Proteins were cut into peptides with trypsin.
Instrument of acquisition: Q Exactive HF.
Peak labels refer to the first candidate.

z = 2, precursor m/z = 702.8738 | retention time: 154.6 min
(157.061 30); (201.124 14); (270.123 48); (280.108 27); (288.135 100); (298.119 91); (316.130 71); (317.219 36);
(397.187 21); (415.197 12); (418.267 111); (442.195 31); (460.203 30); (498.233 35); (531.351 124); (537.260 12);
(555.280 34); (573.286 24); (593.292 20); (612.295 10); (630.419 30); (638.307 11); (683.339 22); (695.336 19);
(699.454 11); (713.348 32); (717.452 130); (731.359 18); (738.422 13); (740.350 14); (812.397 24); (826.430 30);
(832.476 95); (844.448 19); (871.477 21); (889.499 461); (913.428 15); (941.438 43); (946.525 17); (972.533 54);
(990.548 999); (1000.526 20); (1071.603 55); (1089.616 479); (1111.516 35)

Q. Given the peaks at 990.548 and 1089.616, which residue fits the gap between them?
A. gap=99.068; residue=valine (V); residue mass=99.068

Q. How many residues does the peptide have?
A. Number of residues: 13.

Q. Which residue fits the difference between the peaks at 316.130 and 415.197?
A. Spacing 99.067 -> valine (V), residue mass 99.068.

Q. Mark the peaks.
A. 201.124 -> int VT, 288.135 -> a2, 298.119 -> b2-H2O, 316.130 -> b2, 317.219 -> y3, 397.187 -> b3-H2O, 415.197 -> b3, 418.267 -> y4, 498.233 -> b4-H2O, 531.351 -> y5, 630.419 -> y6, 717.452 -> y7, 832.476 -> y8, 889.499 -> y9, 972.533 -> y10-H2O, 990.548 -> y10, 1071.603 -> y11-H2O, 1089.616 -> y11

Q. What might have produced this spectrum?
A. EWVTGDSVLTGLK
Chance of being right: 0.99
Could also be: none

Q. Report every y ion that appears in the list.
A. y3, y4, y5, y6, y7, y8, y9, y10 and y11.

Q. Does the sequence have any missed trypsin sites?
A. No site was missed.